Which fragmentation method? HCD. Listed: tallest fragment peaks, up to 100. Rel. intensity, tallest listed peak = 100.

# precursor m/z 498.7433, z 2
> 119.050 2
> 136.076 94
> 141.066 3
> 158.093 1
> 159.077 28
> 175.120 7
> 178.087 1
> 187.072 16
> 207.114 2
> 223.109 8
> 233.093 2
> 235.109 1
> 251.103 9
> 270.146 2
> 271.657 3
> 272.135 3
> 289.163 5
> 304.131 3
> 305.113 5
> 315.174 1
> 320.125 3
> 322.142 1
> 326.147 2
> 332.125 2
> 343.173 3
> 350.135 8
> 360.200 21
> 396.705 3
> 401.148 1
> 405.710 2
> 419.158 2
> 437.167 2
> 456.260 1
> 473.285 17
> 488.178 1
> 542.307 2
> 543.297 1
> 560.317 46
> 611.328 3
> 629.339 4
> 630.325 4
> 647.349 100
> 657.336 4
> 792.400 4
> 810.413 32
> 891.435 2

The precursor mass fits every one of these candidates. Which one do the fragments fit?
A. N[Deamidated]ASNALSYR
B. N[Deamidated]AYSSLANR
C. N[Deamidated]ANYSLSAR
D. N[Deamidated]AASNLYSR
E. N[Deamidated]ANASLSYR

Answer B: N[Deamidated]AYSSLANR.

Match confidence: 99%
Annotated peaks:
* 175.120 = y1
* 289.163 = y2
* 360.200 = y3
* 473.285 = y4
* 560.317 = y5
* 647.349 = y6
* 810.413 = y7
* 405.710 = y7²⁺
* 187.072 = b2
* 350.135 = b3
* 437.167 = b4
* 158.093 = y1-NH3
* 272.135 = y2-NH3
* 343.173 = y3-NH3
* 456.260 = y4-NH3
* 542.307 = y5-H2O
* 271.657 = y5-H2O²⁺
* 629.339 = y6-H2O
* 630.325 = y6-NH3
* 315.174 = y6-H2O²⁺
* 792.400 = y7-H2O
* 396.705 = y7-H2O²⁺
* 332.125 = b3-H2O
* 419.158 = b4-H2O
* 159.077 = a2
* 322.142 = a3
* 207.114 = internal-AY-CO
* 223.109 = internal-YS-CO
* 233.093 = internal-YS-H2O
* 235.109 = internal-AY
* 251.103 = internal-YS
* 136.076 = imm Y